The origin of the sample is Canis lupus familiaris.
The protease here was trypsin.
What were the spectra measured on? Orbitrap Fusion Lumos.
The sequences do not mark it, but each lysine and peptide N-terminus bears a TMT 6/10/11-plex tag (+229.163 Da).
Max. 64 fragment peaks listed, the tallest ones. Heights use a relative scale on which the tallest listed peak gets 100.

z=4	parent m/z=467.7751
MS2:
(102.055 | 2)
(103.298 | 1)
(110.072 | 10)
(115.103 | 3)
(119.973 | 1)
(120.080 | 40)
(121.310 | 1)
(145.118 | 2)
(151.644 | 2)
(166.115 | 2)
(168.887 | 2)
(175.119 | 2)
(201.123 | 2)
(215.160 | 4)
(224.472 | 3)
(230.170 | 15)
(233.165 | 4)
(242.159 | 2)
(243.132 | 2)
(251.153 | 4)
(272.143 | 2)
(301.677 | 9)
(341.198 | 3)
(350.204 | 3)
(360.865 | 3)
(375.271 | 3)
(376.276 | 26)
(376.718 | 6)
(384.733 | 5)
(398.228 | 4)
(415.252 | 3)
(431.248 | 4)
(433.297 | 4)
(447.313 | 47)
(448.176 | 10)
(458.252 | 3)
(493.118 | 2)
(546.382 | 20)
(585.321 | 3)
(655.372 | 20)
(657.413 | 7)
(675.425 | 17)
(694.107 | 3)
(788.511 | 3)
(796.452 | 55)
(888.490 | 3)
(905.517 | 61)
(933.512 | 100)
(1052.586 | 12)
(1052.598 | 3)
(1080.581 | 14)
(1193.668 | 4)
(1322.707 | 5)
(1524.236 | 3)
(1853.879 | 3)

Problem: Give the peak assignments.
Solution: 933.51: b(6), 905.52: a(6), 796.45: b(5), 447.31: y(2), 120.08: imm. F, 376.28: y(1), 546.38: y(3), 675.43: y(4), 230.17: intact tag, 1080.58: b(7), 1052.59: a(7), 110.07: imm. H, 301.68: b(3)^2+, 657.41: y(4)-H2O, 1322.71: b(9), 251.15: b(2)^2+, 1193.67: b(8), 585.32: b(3)-NH3, 350.20: b(4)^2+, 458.25: b(6)-H2O^2+, 788.51: y(5), 360.87: b(7)^3+, 341.20: b(4)-H2O^2+, 243.13: LE internal, 102.06: imm. E

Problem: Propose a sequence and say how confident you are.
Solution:
* RDTPPHFLEVAK, confident

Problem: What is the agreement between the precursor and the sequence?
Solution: The theoretical m/z is 467.7753, which gives an error of -0.5 ppm.

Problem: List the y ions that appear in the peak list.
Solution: y1, y2, y3, y4 and y5.